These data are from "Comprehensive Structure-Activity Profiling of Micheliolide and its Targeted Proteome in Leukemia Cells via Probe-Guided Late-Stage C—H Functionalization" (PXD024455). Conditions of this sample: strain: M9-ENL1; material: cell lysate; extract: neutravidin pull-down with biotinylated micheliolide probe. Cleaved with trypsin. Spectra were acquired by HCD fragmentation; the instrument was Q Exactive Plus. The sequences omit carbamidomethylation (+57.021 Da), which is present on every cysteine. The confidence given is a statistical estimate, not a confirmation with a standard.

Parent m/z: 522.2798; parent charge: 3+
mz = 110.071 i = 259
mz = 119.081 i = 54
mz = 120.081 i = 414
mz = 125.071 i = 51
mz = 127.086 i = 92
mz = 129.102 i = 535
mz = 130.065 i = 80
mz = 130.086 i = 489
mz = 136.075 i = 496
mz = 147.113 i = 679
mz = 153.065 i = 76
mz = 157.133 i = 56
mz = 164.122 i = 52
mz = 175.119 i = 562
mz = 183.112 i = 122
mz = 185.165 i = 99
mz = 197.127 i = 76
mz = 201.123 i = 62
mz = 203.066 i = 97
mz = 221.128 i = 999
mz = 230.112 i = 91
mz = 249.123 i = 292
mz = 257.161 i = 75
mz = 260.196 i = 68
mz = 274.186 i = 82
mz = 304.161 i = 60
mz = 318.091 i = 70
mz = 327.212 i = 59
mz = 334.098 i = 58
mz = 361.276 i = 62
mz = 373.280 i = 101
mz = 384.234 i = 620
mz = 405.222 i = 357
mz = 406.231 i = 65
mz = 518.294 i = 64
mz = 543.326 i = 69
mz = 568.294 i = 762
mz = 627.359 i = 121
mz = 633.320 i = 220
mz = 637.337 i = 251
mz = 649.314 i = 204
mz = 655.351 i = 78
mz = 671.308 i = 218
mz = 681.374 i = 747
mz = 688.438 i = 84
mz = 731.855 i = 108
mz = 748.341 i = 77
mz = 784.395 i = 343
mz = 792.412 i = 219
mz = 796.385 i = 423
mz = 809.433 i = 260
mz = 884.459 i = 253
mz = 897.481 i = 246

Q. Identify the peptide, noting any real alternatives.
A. RAVGPSSTQLYMVR
P(correct): 99%

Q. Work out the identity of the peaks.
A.
136.075 immonium Y
175.119 y1
257.161 y2-NH3
274.186 y2
327.212 b3
384.234 b4
405.222 y3
568.294 y4
627.359 a7
637.337 b7-H2O
655.351 b7
681.374 y5
792.412 y6-NH3
809.433 y6
884.459 b9

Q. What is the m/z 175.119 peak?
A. Peak m/z 175.119 -> y1: the last residue (R), charge 1+.

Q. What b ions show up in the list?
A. b3, b4, b7 and b9.